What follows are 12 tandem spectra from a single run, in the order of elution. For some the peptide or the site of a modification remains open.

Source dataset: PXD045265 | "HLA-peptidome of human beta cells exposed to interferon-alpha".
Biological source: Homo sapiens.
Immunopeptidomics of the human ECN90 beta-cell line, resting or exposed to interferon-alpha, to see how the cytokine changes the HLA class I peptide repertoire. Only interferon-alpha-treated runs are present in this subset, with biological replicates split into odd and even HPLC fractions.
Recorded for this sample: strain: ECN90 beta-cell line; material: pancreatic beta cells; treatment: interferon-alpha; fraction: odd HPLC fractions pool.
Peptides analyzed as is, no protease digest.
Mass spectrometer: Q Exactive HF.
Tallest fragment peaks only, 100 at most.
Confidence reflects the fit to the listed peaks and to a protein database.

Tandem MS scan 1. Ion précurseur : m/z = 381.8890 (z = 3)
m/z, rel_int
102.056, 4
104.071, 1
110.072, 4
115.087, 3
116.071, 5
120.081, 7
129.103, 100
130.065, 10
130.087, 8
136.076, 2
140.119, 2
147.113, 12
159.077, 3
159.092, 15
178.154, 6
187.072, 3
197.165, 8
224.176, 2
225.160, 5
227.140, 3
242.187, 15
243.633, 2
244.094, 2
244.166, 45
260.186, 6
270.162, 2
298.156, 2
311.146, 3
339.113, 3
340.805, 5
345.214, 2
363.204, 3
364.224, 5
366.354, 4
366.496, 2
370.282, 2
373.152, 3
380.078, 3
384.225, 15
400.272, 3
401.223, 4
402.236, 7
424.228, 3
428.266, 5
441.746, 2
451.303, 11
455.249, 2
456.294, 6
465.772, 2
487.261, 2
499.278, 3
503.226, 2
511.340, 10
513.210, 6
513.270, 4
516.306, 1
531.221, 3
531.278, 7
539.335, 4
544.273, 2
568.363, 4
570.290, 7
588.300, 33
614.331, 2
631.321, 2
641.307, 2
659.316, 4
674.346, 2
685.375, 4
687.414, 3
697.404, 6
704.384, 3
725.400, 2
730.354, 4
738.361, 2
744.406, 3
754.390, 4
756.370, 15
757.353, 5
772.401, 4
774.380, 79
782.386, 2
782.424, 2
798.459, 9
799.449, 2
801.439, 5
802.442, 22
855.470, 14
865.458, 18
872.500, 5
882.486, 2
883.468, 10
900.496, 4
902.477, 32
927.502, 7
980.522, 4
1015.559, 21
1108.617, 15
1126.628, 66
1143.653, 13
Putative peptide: KLKWGEGTPK
Confidence in the match: 99%
Modified residues: none; Precursor error: +0.3 ppm; Share of listed intensity explained: 59%; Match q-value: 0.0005; Order not fixed by the main ion series: none
Fragment annotation: 102.056 Imm-E | 129.103 y1-H2O | 130.087 y1-NH3 | 147.113 y1 | 159.077 internal GT | 159.092 Imm-W | 187.072 internal GE | 224.176 b2-H2O | 225.160 b2-NH3 | 227.140 y2-NH3 | 242.187 b2 | 244.094 internal GEG | 244.166 y2 | 345.214 y3 | 363.204 b6-NH3++ | 370.282 b3 | 373.152 internal WGE | 384.225 y4-H2O | 402.236 y4 | 428.266 internal LKW | 441.746 b8-H2O++ | 499.278 b9++ | 513.270 y5-H2O | 531.278 y5 | 539.335 b4-NH3 | 570.290 y6-H2O | 588.300 y6 | 725.400 b6-NH3 | 756.370 y7-H2O | 757.353 y7-NH3 | 774.380 y7 | 782.424 b7-NH3 | 799.449 b7 | 872.500 a8 | 882.486 b8-H2O | 883.468 b8-NH3 | 900.496 b8 | 902.477 y8 | 980.522 b9-NH3 | 1015.559 y9 | 1143.653 precursor

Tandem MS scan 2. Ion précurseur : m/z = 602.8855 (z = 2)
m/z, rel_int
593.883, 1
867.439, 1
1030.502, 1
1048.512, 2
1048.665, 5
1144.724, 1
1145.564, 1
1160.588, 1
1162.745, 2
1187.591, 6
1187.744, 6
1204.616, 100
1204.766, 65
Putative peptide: RLLSPPLRPR
Confidence in the match: 60%
Fragment annotation: 593.883 precursor-H2O++ | 1048.665 y9 | 1204.766 precursor

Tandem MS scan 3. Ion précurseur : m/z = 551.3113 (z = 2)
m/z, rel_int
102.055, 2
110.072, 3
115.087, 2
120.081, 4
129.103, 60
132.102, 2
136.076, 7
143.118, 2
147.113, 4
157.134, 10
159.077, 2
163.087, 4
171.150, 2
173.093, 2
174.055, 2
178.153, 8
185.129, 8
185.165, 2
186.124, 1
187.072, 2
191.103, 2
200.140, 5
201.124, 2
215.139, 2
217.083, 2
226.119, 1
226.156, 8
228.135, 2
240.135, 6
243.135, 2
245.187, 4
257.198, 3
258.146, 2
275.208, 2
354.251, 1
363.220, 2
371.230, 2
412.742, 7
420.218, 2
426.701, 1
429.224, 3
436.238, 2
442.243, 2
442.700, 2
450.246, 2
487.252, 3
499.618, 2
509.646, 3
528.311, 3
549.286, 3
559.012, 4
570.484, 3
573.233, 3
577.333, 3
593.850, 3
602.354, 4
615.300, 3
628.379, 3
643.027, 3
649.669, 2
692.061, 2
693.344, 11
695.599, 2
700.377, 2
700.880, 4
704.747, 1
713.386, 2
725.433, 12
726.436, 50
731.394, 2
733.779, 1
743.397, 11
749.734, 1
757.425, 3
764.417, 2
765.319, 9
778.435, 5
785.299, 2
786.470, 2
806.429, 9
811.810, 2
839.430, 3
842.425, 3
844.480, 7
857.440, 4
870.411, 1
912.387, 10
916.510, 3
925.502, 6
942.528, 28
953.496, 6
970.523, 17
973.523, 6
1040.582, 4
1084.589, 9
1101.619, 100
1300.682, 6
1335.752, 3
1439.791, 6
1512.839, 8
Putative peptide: KELEDKNIL
Confidence in the match: 90%
Modified residues: none; Precursor error: +0.3 ppm; Share of listed intensity explained: 36%; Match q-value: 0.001; Order not fixed by the main ion series: none
Fragment annotation: 102.055 Imm-E | 132.102 y1 | 240.135 b2-H2O | 245.187 y2 | 258.146 b2 | 371.230 b3 | 420.218 b7-H2O++ | 429.224 b7++ | 602.354 y5 | 615.300 b5 | 713.386 y6-H2O | 731.394 y6 | 743.397 b6 | 839.430 b7-H2O | 844.480 y7 | 857.440 b7 | 942.528 a8 | 953.496 b8-NH3 | 970.523 b8 | 973.523 y8 | 1101.619 precursor

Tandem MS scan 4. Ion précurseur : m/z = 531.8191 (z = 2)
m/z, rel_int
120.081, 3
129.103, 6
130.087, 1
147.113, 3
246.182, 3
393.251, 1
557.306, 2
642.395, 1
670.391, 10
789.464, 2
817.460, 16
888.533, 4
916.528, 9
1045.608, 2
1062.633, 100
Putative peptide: RVAETIFVK
Confidence in the match: 99%
Modified residues: none; Precursor error: +0.3 ppm; Share of listed intensity explained: 99%; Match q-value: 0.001; Order not fixed by the main ion series: R1-T5
Fragment annotation: 120.081 Imm-F | 129.103 y1-H2O | 130.087 y1-NH3 | 147.113 y1 | 246.182 y2 | 393.251 y3 | 557.306 b5 | 642.395 a6 | 670.391 b6 | 789.464 a7 | 817.460 b7 | 888.533 a8 | 916.528 b8 | 1062.633 precursor

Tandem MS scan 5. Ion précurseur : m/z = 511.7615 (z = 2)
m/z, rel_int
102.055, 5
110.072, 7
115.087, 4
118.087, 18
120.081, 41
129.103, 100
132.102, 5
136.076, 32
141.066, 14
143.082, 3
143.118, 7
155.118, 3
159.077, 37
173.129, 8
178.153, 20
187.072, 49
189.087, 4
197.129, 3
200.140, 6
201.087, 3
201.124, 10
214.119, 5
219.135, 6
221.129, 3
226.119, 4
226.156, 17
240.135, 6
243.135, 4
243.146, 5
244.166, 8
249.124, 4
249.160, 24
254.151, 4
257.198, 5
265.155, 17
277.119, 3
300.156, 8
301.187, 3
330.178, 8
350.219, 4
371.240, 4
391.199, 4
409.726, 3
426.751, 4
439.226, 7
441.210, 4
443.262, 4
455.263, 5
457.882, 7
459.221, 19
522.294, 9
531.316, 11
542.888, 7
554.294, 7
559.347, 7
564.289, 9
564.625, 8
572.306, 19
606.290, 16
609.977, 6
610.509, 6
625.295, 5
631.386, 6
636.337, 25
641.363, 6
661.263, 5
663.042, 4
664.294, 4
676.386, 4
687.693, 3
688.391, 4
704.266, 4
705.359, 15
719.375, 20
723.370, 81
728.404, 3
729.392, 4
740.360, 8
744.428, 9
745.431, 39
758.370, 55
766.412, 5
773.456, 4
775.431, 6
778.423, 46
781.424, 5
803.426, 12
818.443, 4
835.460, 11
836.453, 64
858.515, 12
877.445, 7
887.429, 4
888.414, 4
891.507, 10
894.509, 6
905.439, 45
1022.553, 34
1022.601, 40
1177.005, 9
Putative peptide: GELSNKEFV
Confidence in the match: 99%
Modified residues: none; Precursor error: +0.4 ppm; Share of listed intensity explained: 40%; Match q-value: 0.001; Order not fixed by the main ion series: G1-E2, K6-E7
Fragment annotation: 102.055 Imm-E | 118.087 y1 | 120.081 Imm-F | 159.077 a2 | 187.072 b2 | 265.155 y2 | 300.156 b3 | 330.178 internal SNK | 409.726 y7-H2O++ | 443.262 internal LSNK | 459.221 internal SNKE | 522.294 y4 | 636.337 y5 | 705.359 y6-H2O | 723.370 y6 | 740.360 b7-H2O | 758.370 b7 | 818.443 y7-H2O | 836.453 y7 | 877.445 a8 | 887.429 b8-H2O | 888.414 b8-NH3 | 905.439 b8

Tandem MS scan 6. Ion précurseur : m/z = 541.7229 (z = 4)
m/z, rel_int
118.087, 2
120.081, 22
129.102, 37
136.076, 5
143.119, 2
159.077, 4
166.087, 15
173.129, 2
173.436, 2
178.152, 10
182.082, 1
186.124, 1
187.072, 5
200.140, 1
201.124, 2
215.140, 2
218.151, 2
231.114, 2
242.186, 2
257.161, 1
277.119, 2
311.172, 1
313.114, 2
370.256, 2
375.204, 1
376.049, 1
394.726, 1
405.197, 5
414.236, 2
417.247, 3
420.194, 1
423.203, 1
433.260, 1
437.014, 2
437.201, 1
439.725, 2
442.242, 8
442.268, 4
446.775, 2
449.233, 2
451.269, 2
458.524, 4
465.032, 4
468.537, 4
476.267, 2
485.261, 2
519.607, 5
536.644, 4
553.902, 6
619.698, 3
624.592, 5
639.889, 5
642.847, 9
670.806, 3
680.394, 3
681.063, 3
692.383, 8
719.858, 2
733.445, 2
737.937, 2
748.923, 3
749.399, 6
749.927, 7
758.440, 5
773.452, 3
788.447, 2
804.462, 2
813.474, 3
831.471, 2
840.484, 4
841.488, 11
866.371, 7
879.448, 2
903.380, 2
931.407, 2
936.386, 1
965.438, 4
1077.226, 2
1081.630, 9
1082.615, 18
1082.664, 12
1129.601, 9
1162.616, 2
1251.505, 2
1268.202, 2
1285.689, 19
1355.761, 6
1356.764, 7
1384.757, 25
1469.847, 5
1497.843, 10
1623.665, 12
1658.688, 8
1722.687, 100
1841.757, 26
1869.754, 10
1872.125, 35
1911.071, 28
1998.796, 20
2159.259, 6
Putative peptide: KRM(ox)DYYDSEHHEDFEF
Confidence in the match: 90%
Modified residues: oxidation on M3; Precursor error: -0.7 ppm; Share of listed intensity explained: 31%; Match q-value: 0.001; Order not fixed by the main ion series: K1-Y6, D7-D13
Fragment annotation: 120.081 Imm-F | 136.076 Imm-Y | 166.087 y1 | 277.119 y2-H2O | 437.201 b6++ | 1658.688 b13-CH4SO | 1722.687 b13 | 1841.757 a14 | 1869.754 b14 | 1998.796 b15

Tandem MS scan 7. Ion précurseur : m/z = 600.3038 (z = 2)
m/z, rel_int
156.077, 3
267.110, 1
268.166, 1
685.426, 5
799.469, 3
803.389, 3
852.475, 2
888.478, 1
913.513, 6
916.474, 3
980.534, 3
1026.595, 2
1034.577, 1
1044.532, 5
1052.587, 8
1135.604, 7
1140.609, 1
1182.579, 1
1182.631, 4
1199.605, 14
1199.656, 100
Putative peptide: RM(ox)WEIAIQH
Confidence in the match: 90%
Modified residues: oxidation on M2; Precursor error: +1.1 ppm; Share of listed intensity explained: 20%; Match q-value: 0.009; Order not fixed by the main ion series: R1-A6
Fragment annotation: 156.077 y1 | 267.110 y2-NH3 | 803.389 b6 | 852.475 b7-CH4SO | 888.478 a7 | 916.474 b7 | 980.534 b8-CH4SO | 1044.532 b8 | 1199.605 precursor
Looks chimeric with: ATINNPNLLTK, charge 2, m/z 599.84; its peaks: 685.426 y6 | 799.469 y7 | 913.513 y8 | 1026.595 y9

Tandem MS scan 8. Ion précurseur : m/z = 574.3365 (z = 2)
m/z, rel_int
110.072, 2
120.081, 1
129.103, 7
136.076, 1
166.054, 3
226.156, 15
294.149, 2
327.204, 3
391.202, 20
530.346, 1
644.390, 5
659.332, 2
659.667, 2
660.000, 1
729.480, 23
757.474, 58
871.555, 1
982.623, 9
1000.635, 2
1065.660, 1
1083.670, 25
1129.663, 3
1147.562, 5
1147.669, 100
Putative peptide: RLFIGGIPKM(ox)
Confidence in the match: 99%
Modified residues: oxidation on M10; Precursor error: +0.1 ppm; Share of listed intensity explained: 77%; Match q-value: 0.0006; Order not fixed by the main ion series: R1-I4
Fragment annotation: 120.081 Imm-F | 166.054 y1 | 294.149 y2 | 327.204 y3-CH4SO | 391.202 y3 | 530.346 b4 | 644.390 b6 | 729.480 a7 | 757.474 b7 | 982.623 b9 | 1147.669 precursor

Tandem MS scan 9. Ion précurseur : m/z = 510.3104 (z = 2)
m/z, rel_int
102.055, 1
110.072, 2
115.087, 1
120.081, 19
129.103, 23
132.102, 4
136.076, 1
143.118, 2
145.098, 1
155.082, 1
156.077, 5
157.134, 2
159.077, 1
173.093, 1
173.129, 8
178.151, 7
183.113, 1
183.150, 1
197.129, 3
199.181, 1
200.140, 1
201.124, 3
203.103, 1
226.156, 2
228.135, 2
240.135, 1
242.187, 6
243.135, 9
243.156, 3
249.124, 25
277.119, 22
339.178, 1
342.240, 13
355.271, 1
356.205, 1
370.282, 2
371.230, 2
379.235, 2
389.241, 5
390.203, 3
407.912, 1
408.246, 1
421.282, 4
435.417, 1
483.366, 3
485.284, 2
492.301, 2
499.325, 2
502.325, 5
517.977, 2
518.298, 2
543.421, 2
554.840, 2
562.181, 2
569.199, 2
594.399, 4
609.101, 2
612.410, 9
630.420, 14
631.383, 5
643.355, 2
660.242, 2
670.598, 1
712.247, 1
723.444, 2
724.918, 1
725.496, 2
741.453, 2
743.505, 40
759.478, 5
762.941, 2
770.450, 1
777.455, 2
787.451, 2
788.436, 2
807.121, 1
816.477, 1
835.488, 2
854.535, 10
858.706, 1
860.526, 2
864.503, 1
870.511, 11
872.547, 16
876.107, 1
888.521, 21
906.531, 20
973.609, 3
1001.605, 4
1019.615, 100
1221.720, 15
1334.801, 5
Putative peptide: FELKLKEI
Confidence in the match: 99%
Modified residues: none; Precursor error: -0.0 ppm; Share of listed intensity explained: 64%; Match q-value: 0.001; Order not fixed by the main ion series: none
Fragment annotation: 102.055 Imm-E | 120.081 Imm-F | 132.102 y1 | 242.187 internal LK | 243.135 y2-H2O | 243.156 y4-NH3++ | 249.124 a2 | 277.119 b2 | 355.271 internal LKL | 370.282 internal KLK | 371.230 y3-H2O | 389.241 y3 | 390.203 b3 | 483.366 internal LKLK | 499.325 internal KLKE | 502.325 y4 | 518.298 b4 | 612.410 y5-H2O | 630.420 y5 | 631.383 b5 | 725.496 y6-H2O | 743.505 y6 | 759.478 b6 | 854.535 y7-H2O | 860.526 a7 | 870.511 b7-H2O | 872.547 y7 | 888.521 b7 | 1019.615 precursor

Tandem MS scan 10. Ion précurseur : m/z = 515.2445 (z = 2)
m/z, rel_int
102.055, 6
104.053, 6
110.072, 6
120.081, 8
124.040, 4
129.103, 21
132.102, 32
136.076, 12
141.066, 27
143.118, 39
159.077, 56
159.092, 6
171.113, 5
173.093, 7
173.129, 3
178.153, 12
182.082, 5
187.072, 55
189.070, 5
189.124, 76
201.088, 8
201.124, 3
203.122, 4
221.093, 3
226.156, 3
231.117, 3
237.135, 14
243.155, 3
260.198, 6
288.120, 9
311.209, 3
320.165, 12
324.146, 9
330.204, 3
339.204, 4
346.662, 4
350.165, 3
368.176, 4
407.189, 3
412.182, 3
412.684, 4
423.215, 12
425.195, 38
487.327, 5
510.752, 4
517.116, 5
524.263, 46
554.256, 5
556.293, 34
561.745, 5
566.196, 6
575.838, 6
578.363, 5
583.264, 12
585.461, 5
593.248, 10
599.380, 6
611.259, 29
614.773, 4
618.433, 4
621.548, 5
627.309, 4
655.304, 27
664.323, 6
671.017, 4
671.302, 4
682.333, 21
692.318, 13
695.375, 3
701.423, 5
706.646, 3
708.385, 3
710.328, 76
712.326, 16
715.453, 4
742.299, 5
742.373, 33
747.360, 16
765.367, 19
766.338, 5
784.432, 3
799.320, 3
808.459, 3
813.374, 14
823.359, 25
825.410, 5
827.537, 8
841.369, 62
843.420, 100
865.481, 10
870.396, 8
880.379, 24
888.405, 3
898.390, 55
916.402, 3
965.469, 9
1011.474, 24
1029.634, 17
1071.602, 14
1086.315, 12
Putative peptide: GETWHVMGI
Confidence in the match: 99%
Modified residues: none; Precursor error: -0.5 ppm; Share of listed intensity explained: 66%; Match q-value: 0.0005; Order not fixed by the main ion series: G1-E2
Fragment annotation: 102.055 Imm-E | 104.053 Imm-M | 110.072 Imm-H | 132.102 y1 | 159.077 a2 | 159.092 Imm-W | 171.113 y2-H2O | 187.072 b2 | 189.070 internal MG | 189.124 y2 | 203.122 internal VM-CO | 231.117 internal VM | 237.135 internal HV | 288.120 b3 | 320.165 y3 | 324.146 internal WH | 346.662 b6-H2O++ | 368.176 internal HVM | 412.182 b7-H2O++ | 423.215 internal WHV | 425.195 internal TWH | 524.263 internal TWHV | 554.256 internal WHVM | 556.293 y5 | 583.264 a5 | 593.248 b5-H2O | 611.259 b5 | 682.333 a6 | 692.318 b6-H2O | 710.328 b6 | 742.373 y6 | 813.374 a7 | 823.359 b7-H2O | 825.410 y7-H2O | 841.369 b7 | 843.420 y7 | 870.396 a8 | 880.379 b8-H2O | 898.390 b8

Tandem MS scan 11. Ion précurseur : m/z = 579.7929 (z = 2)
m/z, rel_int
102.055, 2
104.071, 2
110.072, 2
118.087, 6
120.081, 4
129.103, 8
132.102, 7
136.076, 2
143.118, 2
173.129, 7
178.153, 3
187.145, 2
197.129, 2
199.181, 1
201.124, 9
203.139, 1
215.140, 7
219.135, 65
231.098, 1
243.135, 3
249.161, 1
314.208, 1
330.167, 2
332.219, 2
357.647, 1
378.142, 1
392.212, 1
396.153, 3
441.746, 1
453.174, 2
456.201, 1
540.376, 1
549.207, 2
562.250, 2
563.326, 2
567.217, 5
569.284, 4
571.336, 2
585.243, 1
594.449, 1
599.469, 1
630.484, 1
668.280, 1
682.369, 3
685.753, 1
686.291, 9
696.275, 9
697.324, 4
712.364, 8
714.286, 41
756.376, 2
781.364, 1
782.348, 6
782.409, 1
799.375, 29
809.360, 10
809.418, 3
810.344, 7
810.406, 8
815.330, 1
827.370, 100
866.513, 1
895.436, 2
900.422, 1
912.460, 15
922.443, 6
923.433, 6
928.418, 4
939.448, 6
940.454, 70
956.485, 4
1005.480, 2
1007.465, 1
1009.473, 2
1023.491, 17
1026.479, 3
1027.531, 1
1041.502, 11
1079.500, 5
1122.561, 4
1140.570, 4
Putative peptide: EEHGNFLITV
Confidence in the match: 99%
Modified residues: none; Precursor error: -0.4 ppm; Share of listed intensity explained: 77%; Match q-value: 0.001; Order not fixed by the main ion series: E1-H3
Fragment annotation: 102.055 a1 | 110.072 Imm-H | 118.087 y1 | 120.081 Imm-F | 187.145 internal IT-CO | 197.129 internal IT-H2O | 201.124 y2-H2O | 215.140 internal IT | 219.135 y2 | 231.098 a2 | 314.208 y3-H2O | 332.219 y3 | 357.647 b6++ | 378.142 b3-H2O | 396.153 b3 | 441.746 y8-H2O++ | 453.174 b4 | 456.201 internal HGNF | 549.207 b5-H2O | 567.217 b5 | 686.291 a6 | 696.275 b6-H2O | 714.286 b6 | 799.375 a7 | 809.360 b7-H2O | 810.344 b7-NH3 | 827.370 b7 | 912.460 a8 | 922.443 b8-H2O | 923.433 b8-NH3 | 940.454 b8 | 1023.491 b9-H2O | 1041.502 b9

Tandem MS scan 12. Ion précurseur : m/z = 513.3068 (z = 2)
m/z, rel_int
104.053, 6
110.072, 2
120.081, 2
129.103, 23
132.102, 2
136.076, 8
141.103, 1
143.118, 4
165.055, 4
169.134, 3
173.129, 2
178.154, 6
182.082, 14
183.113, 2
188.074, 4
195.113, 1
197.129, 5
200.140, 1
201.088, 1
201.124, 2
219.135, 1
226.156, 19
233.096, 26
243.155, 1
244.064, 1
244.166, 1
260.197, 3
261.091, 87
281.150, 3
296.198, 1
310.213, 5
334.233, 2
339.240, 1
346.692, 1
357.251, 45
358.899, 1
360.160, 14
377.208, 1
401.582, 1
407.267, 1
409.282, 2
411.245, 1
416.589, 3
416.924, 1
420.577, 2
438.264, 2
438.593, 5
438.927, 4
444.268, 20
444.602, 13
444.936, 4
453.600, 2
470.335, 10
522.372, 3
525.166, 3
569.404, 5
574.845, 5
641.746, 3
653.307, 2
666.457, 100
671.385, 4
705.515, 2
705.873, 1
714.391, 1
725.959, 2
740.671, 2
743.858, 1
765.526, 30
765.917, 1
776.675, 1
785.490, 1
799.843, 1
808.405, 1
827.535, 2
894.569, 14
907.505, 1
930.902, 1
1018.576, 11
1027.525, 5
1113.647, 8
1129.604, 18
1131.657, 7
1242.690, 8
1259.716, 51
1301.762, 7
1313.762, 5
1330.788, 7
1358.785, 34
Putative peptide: MEVPVLPKI
Confidence in the match: 99%
Modified residues: none; Precursor error: -0.0 ppm; Share of listed intensity explained: 52%; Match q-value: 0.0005; Order not fixed by the main ion series: none
Fragment annotation: 104.053 Imm-M | 132.102 y1 | 169.134 internal VP-CO | 197.129 internal VP | 226.156 internal PK | 233.096 a2 | 260.197 y2 | 261.091 b2 | 296.198 internal VPV | 310.213 internal PVL | 339.240 y3-H2O | 357.251 y3 | 360.160 b3 | 407.267 internal PVLP | 409.282 internal VPVL | 470.335 y4 | 569.404 y5 | 666.457 y6 | 765.526 y7 | 894.569 y8